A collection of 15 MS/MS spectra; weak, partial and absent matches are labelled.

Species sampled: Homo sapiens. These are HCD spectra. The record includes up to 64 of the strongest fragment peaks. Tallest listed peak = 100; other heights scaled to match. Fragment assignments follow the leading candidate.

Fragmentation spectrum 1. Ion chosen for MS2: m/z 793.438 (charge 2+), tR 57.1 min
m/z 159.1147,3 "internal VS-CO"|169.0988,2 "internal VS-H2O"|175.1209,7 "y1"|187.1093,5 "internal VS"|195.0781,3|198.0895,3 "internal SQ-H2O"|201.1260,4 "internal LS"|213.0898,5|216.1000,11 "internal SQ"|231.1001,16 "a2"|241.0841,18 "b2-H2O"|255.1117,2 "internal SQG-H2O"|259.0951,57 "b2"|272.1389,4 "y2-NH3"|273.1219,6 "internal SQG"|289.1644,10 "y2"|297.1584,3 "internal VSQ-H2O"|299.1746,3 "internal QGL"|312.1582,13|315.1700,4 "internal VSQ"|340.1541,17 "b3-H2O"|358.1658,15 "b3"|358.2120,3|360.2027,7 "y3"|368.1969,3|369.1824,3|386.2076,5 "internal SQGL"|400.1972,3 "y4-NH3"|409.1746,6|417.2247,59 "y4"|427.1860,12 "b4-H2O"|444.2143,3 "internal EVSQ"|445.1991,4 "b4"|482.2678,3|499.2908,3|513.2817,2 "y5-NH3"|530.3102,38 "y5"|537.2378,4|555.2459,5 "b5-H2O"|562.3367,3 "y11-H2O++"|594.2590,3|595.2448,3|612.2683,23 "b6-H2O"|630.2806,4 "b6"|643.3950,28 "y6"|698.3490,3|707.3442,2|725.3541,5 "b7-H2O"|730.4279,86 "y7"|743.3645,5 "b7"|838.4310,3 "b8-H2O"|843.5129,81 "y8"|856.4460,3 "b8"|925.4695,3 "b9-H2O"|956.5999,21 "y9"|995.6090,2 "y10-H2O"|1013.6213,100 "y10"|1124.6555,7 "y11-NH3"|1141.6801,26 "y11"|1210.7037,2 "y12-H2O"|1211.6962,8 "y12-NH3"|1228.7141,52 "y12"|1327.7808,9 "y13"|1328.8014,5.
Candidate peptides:
  EEVSQGLLSLLGANR (99%)
Residues the ladder does not order: none

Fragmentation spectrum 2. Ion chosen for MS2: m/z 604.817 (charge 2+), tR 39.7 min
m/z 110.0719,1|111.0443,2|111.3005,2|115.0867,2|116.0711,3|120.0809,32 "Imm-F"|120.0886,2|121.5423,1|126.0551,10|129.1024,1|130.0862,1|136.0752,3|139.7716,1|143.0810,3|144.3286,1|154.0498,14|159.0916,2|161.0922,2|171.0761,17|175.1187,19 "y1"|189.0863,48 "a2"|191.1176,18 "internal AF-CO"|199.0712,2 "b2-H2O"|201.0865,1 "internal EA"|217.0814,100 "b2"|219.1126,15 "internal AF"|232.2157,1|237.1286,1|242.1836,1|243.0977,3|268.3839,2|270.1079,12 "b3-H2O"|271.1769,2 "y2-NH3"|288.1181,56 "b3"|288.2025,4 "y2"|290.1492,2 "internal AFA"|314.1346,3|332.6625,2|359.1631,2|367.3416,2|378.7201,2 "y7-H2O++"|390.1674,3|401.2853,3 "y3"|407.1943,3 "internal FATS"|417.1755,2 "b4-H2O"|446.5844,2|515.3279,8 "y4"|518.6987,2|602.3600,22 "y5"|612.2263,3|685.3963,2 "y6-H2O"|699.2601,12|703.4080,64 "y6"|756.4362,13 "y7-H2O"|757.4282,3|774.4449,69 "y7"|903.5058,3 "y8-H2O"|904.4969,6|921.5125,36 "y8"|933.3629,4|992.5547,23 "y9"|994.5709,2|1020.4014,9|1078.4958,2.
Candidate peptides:
  SEAFATSNILR (99%)
Residues the ladder does not order: S1-E2

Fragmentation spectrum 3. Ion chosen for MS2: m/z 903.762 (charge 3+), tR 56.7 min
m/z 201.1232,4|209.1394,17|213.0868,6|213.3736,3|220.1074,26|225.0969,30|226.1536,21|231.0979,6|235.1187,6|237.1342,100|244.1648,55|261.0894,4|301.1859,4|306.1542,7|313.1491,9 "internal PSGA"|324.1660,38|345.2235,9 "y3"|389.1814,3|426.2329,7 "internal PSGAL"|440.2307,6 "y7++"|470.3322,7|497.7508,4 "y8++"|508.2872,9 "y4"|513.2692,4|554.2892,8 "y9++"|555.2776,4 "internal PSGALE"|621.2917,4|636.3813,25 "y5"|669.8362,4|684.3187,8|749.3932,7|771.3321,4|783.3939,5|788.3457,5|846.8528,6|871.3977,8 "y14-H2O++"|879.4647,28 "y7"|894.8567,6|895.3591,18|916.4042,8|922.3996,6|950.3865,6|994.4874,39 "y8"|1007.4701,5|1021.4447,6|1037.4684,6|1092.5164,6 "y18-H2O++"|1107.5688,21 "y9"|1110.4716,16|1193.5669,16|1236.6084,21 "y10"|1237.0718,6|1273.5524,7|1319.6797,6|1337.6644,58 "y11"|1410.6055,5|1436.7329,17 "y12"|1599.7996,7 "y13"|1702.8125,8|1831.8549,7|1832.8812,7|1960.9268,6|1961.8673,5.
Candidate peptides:
  (+42.01)-HSPSGALEEC(+57.02)YVTEIDQDKYAVR (90%)
Residues the ladder does not order: H1-C10, Q17-D18, A21-R23

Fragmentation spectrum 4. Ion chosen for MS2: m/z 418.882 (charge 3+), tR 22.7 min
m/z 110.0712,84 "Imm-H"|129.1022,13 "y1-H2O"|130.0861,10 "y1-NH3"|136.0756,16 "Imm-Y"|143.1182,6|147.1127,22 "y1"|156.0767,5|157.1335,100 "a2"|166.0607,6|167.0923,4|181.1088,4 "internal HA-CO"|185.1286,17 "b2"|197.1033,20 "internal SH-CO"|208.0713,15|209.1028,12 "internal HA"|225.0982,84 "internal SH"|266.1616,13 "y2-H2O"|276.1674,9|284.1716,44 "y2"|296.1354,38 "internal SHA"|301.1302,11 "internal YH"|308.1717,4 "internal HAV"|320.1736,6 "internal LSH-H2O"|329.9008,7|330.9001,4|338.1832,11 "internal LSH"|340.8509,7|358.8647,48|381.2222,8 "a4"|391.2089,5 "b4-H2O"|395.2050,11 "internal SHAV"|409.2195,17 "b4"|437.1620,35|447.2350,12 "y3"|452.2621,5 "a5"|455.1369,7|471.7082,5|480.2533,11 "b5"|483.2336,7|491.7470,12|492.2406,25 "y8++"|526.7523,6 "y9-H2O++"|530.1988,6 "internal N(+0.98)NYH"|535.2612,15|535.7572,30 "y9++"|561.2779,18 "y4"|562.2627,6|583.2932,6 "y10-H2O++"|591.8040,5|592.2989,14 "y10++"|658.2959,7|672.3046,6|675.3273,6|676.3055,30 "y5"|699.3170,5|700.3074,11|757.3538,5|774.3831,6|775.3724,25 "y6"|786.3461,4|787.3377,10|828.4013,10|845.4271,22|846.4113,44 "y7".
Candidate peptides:
  ALSHAVN(+0.98)NYHK (60%)
  ALSHAVNN(+0.98)YHK (30%)
  another sequence or form (10%)

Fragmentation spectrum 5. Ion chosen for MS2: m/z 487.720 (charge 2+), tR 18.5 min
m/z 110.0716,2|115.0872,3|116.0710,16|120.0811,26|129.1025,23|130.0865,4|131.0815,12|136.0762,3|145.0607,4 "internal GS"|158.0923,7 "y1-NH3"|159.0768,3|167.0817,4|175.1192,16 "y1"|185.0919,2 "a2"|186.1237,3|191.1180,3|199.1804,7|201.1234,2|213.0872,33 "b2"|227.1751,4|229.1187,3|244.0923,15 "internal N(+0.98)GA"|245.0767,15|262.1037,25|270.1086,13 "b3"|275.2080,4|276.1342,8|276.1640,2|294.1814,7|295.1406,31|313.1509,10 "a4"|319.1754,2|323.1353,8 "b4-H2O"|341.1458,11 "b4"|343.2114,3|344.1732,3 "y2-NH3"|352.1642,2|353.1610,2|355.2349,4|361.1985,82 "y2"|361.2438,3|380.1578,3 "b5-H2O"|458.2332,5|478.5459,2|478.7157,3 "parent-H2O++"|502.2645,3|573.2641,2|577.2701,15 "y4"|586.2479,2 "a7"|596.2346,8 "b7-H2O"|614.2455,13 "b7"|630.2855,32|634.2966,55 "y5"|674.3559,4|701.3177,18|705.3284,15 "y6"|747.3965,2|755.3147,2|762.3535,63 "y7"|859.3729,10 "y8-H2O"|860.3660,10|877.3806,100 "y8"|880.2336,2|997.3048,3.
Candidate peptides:
  PN(+0.98)GAGSEWR (99%)
Residues the ladder does not order: S6-E7

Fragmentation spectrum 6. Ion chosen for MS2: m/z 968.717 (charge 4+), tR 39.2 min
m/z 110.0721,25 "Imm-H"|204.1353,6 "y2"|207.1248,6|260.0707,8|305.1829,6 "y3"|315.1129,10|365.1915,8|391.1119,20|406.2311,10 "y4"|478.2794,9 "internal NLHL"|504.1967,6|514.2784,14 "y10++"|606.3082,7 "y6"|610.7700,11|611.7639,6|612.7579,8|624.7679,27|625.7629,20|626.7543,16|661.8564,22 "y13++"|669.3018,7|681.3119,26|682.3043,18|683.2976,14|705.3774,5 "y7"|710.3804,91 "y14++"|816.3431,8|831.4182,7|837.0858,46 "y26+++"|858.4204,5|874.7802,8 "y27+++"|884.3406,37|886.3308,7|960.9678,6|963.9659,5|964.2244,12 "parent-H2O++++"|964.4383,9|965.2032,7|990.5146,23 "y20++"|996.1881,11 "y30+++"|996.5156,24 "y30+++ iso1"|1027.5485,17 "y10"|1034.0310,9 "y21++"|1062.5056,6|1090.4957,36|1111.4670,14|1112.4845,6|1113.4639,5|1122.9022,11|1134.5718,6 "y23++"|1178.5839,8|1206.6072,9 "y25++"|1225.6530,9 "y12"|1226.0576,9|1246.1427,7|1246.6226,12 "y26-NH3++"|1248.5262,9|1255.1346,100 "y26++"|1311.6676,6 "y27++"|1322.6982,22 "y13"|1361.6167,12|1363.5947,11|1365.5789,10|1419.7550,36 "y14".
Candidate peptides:
  (+42.01)-SGMISAHC(+57.02)NLHLPGSSNSPASAPHPPPTPPQVAETTGK (90%)
Residues the ladder does not order: S1-C8, N9-H11, G14-S15, S16-N17, P19-H24, P27-T28, P29-Q31, A33-E34, G37-K38

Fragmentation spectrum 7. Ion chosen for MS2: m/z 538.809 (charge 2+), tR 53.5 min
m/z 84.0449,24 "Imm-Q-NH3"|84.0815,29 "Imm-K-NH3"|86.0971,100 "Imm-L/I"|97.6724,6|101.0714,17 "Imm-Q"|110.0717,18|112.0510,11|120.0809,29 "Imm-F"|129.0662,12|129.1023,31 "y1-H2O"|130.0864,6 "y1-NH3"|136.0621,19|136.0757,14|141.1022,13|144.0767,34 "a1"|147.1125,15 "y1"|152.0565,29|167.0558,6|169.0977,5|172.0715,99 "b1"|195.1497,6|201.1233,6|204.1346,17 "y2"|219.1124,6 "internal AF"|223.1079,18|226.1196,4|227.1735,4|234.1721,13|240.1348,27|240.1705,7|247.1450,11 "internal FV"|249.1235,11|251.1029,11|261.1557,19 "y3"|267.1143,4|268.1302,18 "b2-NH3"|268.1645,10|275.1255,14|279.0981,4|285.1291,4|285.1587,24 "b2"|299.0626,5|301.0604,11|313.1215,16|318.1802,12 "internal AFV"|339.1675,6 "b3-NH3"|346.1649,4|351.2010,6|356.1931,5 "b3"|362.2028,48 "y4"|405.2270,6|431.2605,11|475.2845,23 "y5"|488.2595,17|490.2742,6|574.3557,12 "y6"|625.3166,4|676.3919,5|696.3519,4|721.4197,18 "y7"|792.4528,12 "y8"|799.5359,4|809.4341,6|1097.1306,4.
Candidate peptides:
  (+43.01)-QIAFVITGGK (99%)
Residues the ladder does not order: none

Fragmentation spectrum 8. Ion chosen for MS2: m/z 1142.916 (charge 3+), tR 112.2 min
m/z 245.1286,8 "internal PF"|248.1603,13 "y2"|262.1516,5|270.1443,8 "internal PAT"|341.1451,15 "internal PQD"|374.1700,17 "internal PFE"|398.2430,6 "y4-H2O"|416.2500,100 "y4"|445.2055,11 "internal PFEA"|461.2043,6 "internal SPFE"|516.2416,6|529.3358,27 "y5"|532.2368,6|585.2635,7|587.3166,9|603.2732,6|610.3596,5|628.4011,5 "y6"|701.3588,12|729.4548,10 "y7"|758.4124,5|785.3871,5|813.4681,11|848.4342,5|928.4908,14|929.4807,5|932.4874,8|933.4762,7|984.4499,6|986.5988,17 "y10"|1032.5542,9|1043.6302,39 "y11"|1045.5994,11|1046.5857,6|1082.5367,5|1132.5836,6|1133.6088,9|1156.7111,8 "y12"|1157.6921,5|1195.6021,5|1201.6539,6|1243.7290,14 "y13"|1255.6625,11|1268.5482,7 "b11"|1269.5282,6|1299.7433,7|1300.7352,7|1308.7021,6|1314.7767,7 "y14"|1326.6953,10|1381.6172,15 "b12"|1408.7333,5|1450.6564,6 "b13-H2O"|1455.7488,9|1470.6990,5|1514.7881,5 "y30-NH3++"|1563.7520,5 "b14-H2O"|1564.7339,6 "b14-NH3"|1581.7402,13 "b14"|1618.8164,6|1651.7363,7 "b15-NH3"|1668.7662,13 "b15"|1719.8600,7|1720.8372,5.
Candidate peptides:
  (+43.01)-QLPQDPGC(+57.02)TN(+0.98)LLSLSPFEAASLGGSLTVLPATK (45%)
  (+43.01)-QLPQ(+0.98)DPGC(+57.02)TNLLSLSPFEAASLGGSLTVLPATK (30%)
  (+43.01)-Q(+0.98)LPQDPGC(+57.02)TNLLSLSPFEAASLGGSLTVLPATK (15%)

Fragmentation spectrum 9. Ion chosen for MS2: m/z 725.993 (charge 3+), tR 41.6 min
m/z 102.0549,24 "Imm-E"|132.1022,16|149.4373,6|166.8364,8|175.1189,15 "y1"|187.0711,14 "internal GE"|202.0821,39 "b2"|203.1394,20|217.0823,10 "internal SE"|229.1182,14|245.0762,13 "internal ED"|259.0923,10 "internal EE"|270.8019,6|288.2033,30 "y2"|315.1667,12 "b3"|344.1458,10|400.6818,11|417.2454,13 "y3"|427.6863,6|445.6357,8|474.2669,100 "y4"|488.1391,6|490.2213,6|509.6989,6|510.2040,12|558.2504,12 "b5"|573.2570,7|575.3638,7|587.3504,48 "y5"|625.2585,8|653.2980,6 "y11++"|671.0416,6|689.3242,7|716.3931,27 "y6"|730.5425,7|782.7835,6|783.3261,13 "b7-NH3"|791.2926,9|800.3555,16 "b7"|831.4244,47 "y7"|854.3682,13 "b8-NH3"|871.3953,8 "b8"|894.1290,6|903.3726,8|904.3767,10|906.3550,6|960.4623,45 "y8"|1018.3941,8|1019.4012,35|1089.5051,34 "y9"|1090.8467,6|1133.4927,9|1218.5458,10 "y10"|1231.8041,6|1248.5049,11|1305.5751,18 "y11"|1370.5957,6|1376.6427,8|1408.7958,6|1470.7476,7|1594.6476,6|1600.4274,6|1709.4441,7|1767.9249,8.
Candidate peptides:
  SNLNENQASEEEDELGELR (99%)
Residues the ladder does not order: S1-N2, N4-E5, N6-Q7

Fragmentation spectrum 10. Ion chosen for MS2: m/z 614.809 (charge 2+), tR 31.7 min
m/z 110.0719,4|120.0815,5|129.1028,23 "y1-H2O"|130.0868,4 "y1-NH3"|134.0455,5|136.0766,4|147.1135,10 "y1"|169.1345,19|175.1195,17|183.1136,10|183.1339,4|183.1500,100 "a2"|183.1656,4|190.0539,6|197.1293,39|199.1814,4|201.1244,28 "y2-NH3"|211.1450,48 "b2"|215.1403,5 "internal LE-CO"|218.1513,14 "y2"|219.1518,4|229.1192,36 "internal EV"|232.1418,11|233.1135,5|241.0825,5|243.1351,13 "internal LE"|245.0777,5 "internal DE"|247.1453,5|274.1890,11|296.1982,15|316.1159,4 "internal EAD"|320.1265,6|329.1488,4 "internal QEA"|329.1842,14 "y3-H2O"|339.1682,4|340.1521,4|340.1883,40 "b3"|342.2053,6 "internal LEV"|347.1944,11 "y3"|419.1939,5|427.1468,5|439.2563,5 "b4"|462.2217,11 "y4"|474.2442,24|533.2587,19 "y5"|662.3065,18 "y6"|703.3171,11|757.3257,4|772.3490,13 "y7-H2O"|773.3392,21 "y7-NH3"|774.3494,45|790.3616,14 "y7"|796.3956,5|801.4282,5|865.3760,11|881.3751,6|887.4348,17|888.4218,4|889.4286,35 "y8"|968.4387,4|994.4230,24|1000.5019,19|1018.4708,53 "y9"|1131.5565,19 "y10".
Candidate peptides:
  PLEVQEADEAK (99%)
Residues the ladder does not order: none

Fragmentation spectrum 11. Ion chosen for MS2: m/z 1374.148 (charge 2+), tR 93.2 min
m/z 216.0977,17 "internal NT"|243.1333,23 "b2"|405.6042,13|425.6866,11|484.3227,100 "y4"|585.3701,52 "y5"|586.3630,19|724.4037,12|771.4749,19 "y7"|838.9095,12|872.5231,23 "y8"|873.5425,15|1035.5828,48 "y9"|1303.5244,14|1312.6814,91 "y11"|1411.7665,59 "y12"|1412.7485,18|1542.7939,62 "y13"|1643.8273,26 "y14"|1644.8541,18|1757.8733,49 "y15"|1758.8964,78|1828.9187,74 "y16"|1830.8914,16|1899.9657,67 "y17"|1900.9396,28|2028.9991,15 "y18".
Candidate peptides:
  IEMN(+0.98)TEEAANTMVNYYTSVTPVLR (85%)
  IEMNTEEAANTMVNYYTSVTPVLR picked at isotope +1 (10%)
Residues the ladder does not order: I1-E2, M3-E6, N14-Y15, S18-V19, P21-R24

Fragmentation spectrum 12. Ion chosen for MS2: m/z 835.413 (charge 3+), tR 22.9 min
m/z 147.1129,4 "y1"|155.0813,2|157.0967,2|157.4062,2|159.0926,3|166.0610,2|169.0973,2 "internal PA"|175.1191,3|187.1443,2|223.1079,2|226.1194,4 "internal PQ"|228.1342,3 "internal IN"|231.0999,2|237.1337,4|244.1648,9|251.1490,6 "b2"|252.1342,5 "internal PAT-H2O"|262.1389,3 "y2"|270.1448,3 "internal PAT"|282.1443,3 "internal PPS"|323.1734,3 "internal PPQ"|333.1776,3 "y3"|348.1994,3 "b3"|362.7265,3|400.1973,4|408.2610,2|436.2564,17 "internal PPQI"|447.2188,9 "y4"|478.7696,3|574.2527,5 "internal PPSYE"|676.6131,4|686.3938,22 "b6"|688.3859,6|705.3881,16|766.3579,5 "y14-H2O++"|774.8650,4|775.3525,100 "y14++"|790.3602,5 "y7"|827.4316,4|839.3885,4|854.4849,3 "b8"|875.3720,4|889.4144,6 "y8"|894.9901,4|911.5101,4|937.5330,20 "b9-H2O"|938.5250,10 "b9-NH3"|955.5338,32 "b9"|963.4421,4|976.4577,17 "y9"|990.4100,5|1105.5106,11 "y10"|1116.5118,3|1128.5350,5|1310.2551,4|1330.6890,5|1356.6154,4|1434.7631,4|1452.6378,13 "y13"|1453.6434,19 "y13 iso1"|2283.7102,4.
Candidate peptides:
  IHPPQIPATPPSYESVDDINADK (99%)
Residues the ladder does not order: I1-H2, P4-I6, P7-A8, P11-Y13, D17-I19

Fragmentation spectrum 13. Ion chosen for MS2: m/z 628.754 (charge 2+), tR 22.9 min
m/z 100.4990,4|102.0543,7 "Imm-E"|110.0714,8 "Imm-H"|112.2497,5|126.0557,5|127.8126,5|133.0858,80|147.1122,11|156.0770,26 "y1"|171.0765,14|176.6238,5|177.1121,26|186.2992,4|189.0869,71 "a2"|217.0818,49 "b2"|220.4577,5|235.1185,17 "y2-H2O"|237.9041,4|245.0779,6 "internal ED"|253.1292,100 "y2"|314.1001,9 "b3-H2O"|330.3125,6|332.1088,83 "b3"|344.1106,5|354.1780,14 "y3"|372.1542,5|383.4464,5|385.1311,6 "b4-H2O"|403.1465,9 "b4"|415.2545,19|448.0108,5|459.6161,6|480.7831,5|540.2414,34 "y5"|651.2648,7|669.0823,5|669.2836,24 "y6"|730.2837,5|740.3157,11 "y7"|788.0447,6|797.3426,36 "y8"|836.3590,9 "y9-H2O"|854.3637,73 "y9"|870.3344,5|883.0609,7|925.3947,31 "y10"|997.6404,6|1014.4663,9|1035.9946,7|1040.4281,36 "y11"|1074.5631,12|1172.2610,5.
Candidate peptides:
  SEDAGGAEGETPH (99%)
Residues the ladder does not order: S1-E2, G9-E10

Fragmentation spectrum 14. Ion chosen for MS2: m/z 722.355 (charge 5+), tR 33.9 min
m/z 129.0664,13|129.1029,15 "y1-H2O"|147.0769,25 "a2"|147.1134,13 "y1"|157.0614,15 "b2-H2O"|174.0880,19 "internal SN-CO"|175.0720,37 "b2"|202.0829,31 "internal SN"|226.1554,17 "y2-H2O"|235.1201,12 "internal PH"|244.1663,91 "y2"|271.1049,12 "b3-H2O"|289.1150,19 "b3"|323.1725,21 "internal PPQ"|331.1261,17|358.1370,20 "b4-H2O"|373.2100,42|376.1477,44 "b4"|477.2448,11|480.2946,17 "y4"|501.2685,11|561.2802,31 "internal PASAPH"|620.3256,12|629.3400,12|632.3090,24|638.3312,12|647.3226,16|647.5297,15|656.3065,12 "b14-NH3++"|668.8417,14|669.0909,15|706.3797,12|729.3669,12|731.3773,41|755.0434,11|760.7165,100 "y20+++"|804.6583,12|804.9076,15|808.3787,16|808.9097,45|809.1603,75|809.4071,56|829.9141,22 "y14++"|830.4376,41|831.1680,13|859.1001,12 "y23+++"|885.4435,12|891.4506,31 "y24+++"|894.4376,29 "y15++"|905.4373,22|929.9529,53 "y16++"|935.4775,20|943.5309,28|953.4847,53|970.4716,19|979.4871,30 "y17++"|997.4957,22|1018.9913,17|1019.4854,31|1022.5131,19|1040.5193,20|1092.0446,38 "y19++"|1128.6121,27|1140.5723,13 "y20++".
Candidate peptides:
  SSNSPASAPHPPPTPPQVAETTGKFEDREDHVPK (90%)
Residues the ladder does not order: P5-H10, P12-T14, P16-Q17, T21-D30, H31-V32

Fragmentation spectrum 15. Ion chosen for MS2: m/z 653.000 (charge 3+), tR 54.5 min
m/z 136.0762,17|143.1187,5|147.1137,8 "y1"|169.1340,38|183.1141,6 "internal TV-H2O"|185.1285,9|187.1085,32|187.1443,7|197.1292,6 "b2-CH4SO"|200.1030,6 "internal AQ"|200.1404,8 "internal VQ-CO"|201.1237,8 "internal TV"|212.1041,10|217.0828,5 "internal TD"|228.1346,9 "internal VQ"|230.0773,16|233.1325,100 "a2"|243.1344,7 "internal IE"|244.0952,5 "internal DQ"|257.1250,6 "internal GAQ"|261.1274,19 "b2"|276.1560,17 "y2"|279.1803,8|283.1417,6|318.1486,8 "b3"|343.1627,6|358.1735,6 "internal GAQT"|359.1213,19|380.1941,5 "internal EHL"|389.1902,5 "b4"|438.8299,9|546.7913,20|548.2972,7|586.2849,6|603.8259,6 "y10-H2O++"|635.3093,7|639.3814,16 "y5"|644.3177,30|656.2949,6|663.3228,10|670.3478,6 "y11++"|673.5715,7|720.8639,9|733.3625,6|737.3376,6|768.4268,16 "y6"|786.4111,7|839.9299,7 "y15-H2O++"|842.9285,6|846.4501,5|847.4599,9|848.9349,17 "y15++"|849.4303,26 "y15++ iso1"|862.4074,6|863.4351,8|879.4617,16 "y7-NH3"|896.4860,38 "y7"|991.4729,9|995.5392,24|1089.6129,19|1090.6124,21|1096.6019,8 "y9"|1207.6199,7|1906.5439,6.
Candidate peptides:
  M(+15.99)IGAQTDQTVQEHLIEK (99%)
Residues the ladder does not order: M1-I2, Q5-T6, D7-Q8, T9-V10, H13-I15